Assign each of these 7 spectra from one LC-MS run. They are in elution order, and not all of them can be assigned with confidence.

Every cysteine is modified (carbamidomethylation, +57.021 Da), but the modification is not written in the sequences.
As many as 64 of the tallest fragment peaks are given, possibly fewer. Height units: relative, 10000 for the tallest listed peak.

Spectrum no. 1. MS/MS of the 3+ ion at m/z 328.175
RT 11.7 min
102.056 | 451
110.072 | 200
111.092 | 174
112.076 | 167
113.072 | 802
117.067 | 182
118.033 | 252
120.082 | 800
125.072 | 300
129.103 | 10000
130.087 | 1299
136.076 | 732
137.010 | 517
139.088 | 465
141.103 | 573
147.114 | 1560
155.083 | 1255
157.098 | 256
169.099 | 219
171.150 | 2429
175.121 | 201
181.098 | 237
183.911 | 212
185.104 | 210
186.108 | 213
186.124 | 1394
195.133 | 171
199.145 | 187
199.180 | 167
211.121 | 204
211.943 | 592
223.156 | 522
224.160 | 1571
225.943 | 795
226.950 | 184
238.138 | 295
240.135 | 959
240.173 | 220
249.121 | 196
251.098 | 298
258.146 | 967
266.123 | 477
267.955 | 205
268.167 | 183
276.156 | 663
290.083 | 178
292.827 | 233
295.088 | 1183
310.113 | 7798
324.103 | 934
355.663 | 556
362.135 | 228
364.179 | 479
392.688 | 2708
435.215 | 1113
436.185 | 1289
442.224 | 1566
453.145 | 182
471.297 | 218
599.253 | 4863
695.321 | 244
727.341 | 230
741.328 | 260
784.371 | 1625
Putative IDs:
1. VVGKYCEK, probability 99%
Annotation:
m/z 102.056: imm. E
m/z 129.103: y1-H2O
m/z 130.087: y1-NH3
m/z 136.076: imm. Y
m/z 147.114: y1
m/z 171.150: a2
m/z 199.145: b2
m/z 258.146: y2-H2O
m/z 276.156: y2
m/z 355.663: y5-NH3++
m/z 364.179: y5++
m/z 392.688: y6++
m/z 436.185: y3
m/z 442.224: y7++
m/z 453.145: YCE internal
m/z 599.253: y4
m/z 727.341: y5
m/z 784.371: y6

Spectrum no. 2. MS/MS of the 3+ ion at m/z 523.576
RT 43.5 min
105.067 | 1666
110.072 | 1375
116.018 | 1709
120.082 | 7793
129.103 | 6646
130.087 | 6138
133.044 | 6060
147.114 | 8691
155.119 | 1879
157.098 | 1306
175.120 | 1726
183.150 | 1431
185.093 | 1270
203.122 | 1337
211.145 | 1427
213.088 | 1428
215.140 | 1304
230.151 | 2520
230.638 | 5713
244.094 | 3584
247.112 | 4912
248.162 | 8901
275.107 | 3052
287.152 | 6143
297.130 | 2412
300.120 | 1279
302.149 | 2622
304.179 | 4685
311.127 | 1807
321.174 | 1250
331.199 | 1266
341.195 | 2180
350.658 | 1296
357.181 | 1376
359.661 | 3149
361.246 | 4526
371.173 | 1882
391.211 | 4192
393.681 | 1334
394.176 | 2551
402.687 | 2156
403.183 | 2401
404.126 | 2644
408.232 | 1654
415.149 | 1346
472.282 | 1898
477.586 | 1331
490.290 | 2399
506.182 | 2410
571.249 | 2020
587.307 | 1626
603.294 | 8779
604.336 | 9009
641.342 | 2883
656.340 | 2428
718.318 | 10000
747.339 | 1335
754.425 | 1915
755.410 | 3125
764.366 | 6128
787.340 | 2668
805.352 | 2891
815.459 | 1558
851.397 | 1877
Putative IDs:
1. FRSPDDSCNQ(deam)LTK, probability 95%
Annotation:
m/z 120.082: imm. F
m/z 129.103: y1-H2O
m/z 130.087: y1-NH3
m/z 133.044: imm. C(cam)
m/z 147.114: y1
m/z 157.098: SP-CO internal
m/z 185.093: SP internal
m/z 213.088: PD internal
m/z 215.140: LT internal
m/z 230.151: y2-H2O
m/z 244.094: NQ(deam) internal
m/z 248.162: y2
m/z 287.152: b2-NH3
m/z 300.120: SPD internal
m/z 302.149: b5++
m/z 304.179: b2
m/z 341.195: RSP internal
m/z 350.658: b6-H2O++
m/z 357.181: NQ(deam)L internal
m/z 359.661: b6++
m/z 361.246: y3
m/z 391.211: b3
m/z 394.176: b7-H2O++
m/z 403.183: b7++
m/z 404.126: CNQ(deam) internal
m/z 415.149: SPDD internal
m/z 472.282: y4-H2O
m/z 490.290: y4
m/z 587.307: y5-NH3
m/z 603.294: b5
m/z 604.336: y5
m/z 718.318: b6
m/z 747.339: y6-NH3
m/z 764.366: y6
m/z 787.340: b7-H2O
m/z 805.352: b7
m/z 851.397: y7

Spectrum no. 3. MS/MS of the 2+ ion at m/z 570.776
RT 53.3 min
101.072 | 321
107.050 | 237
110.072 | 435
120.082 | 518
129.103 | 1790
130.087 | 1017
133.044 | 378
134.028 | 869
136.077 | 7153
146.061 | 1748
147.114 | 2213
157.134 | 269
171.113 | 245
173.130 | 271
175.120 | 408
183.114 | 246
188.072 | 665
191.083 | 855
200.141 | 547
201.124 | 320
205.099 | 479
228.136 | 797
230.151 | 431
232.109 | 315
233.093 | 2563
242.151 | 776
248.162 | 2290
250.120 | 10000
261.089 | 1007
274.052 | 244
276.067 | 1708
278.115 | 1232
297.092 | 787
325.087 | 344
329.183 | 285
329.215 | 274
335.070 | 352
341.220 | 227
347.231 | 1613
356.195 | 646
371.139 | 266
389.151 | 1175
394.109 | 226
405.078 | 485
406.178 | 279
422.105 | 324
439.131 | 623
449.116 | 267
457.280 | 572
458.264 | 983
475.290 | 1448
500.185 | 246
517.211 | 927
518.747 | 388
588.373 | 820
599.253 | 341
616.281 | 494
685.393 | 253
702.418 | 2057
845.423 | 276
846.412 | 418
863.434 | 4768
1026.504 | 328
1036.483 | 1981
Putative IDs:
1. NYCN(deam)IQVTK, probability 98%
Annotation:
m/z 101.072: imm. Q
m/z 129.103: y1-H2O
m/z 130.087: y1-NH3
m/z 133.044: imm. C(cam)
m/z 136.077: imm. Y
m/z 147.114: y1
m/z 173.130: VT-CO internal
m/z 183.114: VT-H2O internal
m/z 200.141: QV-CO internal
m/z 201.124: VT internal
m/z 228.136: QV internal
m/z 230.151: y2-H2O
m/z 242.151: IQ internal
m/z 248.162: y2
m/z 250.120: a2
m/z 261.089: b2-NH3
m/z 276.067: CN(deam) internal
m/z 278.115: b2
m/z 329.183: QVT internal
m/z 341.220: IQV internal
m/z 347.231: y3
m/z 389.151: CN(deam)I internal
m/z 439.131: YCN(deam) internal
m/z 457.280: y4-H2O
m/z 458.264: y4-NH3
m/z 475.290: y4
m/z 517.211: CN(deam)IQ internal
m/z 588.373: y5
m/z 685.393: y6-H2O
m/z 845.423: y7-H2O
m/z 846.412: y7-NH3
m/z 863.434: y7
m/z 1026.504: y8

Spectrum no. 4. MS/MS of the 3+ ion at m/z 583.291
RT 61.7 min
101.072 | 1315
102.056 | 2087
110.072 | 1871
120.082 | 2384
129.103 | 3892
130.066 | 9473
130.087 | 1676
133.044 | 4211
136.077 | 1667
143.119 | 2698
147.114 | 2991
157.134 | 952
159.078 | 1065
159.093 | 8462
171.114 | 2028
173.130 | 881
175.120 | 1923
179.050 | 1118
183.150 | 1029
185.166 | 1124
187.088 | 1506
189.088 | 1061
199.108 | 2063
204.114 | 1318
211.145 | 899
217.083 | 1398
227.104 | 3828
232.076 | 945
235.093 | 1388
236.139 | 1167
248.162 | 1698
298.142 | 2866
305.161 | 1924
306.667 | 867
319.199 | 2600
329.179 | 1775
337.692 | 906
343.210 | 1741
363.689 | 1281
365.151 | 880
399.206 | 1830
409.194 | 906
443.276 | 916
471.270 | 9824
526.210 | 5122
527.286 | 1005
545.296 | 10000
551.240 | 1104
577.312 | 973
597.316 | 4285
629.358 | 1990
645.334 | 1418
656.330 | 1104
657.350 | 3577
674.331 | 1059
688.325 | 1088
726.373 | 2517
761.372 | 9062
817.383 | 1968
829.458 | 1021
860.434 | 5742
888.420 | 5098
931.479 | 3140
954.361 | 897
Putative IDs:
1. RSVQWCAVSQ(deam)PEATK, probability 99%
Annotation:
m/z 101.072: imm. Q
m/z 102.056: imm. E
m/z 129.103: y1-H2O
m/z 130.087: y1-NH3
m/z 133.044: imm. C(cam)
m/z 143.119: AV-CO internal
m/z 147.114: y1
m/z 159.093: imm. W
m/z 171.114: AV internal
m/z 189.088: SQ(deam)-CO internal
m/z 199.108: Q(deam)P-CO internal
m/z 217.083: SQ(deam) internal
m/z 227.104: Q(deam)P internal
m/z 232.076: CA internal
m/z 236.139: b4++
m/z 248.162: y2
m/z 298.142: PEA internal
m/z 319.199: y3
m/z 329.179: b5++
m/z 343.210: b3
m/z 409.194: b6++
m/z 443.276: a4
m/z 471.270: b4
m/z 527.286: y5-H2O
m/z 545.296: y5
m/z 629.358: a5
m/z 656.330: y6-H2O
m/z 657.350: b5
m/z 761.372: y7
m/z 817.383: b6
m/z 860.434: y8
m/z 888.420: b7
m/z 931.479: y9

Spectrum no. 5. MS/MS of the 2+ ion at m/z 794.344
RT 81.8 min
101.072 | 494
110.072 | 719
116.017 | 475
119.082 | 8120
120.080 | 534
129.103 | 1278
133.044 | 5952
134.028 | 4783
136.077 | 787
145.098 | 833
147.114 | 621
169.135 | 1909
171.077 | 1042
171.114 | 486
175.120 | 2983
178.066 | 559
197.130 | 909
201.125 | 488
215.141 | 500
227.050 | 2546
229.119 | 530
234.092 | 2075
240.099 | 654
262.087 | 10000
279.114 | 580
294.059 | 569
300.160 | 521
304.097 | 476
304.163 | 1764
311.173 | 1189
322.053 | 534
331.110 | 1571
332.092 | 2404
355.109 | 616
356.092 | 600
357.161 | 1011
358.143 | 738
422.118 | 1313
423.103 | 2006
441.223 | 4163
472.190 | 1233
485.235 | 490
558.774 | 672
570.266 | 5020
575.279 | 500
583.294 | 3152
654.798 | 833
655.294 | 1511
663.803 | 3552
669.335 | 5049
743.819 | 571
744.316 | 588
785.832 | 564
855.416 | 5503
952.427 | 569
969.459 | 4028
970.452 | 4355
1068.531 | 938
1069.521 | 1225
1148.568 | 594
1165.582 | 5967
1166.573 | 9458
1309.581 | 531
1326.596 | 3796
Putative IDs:
1. TCCPVN(deam)WVEHER, probability 99%
Annotation:
m/z 110.072: imm. H
m/z 133.044: imm. C(cam)
m/z 169.135: PV-CO internal
m/z 175.120: y1
m/z 197.130: PV internal
m/z 201.125: VE-CO internal
m/z 229.119: VE internal
m/z 234.092: a2
m/z 262.087: b2
m/z 304.163: y2
m/z 357.161: CPV internal
m/z 422.118: b3
m/z 441.223: y3
m/z 472.190: CPVN(deam) internal
m/z 570.266: y4
m/z 575.279: y9-NH3++
m/z 654.798: y10-H2O++
m/z 655.294: y10-NH3++
m/z 663.803: y10++
m/z 669.335: y5
m/z 743.819: y11++
m/z 744.316: y11++ iso1
m/z 785.832: parent-NH3++
m/z 855.416: y6
m/z 952.427: y7-H2O
m/z 970.452: y7
m/z 1069.521: y8
m/z 1166.573: y9
m/z 1309.581: y10-NH3
m/z 1326.596: y10

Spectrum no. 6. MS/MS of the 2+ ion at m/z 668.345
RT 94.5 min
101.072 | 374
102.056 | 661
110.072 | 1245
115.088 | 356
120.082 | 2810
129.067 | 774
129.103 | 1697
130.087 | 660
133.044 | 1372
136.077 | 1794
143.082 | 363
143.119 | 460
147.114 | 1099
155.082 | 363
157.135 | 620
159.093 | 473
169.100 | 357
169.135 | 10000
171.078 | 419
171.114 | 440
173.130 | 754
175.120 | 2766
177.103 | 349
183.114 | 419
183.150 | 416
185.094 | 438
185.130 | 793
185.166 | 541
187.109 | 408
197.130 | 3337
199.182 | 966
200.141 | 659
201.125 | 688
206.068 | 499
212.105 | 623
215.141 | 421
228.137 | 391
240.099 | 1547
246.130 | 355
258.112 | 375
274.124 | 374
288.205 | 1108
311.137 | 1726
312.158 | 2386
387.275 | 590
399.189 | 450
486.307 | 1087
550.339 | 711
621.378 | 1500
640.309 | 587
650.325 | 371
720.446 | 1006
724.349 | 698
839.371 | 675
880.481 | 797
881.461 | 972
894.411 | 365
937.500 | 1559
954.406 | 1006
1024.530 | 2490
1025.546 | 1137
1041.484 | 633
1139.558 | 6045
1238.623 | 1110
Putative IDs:
1. PVDSGCVAYVLR, probability 99%
Annotation:
m/z 133.044: imm. C(cam)
m/z 136.077: imm. Y
m/z 143.119: VA-CO internal
m/z 169.135: a2
m/z 171.114: VA internal
m/z 175.120: y1
m/z 197.130: b2
m/z 288.205: y2
m/z 312.158: b3
m/z 387.275: y3
m/z 399.189: b4
m/z 550.339: y4
m/z 621.378: y5
m/z 720.446: y6
m/z 880.481: y7
m/z 937.500: y8
m/z 1024.530: y9
m/z 1139.558: y10
m/z 1238.623: y11

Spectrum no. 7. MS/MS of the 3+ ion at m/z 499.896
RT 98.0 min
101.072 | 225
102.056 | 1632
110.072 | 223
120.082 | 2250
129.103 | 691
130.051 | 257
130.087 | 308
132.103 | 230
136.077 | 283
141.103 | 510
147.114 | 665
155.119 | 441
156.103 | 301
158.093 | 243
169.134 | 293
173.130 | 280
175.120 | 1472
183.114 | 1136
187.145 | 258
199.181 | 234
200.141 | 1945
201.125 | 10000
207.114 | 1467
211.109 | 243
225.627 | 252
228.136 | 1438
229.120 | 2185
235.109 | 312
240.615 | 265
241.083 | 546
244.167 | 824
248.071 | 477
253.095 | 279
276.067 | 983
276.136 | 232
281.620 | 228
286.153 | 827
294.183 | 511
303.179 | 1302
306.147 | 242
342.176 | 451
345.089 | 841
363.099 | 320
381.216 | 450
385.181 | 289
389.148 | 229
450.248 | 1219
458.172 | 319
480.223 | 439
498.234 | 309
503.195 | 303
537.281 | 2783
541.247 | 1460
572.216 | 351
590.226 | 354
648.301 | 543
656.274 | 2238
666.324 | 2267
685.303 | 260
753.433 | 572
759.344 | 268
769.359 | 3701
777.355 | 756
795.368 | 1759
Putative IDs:
1. NIN(deam)CSIEESFQR, probability 55%
2. N(deam)INCSIEESFQR, probability 40%
Positional isomers that this scan does not fully resolve.
Annotation under the best match:
m/z 101.072: imm. Q
m/z 102.056: imm. E
m/z 120.082: imm. F
m/z 158.093: y1-NH3
m/z 175.120: y1
m/z 200.141: a2
m/z 211.109: b2-NH3
m/z 225.627: y3++
m/z 228.136: b2
m/z 286.153: y2-NH3
m/z 303.179: y2
m/z 345.089: N(deam)CS-H2O internal
m/z 363.099: N(deam)CS internal
m/z 389.148: IN(deam)C internal
m/z 450.248: y3
m/z 503.195: b4
m/z 537.281: y4
m/z 572.216: b5-H2O
m/z 590.226: b5
m/z 666.324: y5
m/z 685.303: b6-H2O
m/z 777.355: y6-H2O
m/z 795.368: y6

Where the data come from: Material from Homo sapiens was analysed. Sample details: method: Q Exactive, LC-MS/MS. Digestion was done with trypsin. Fragmented by HCD.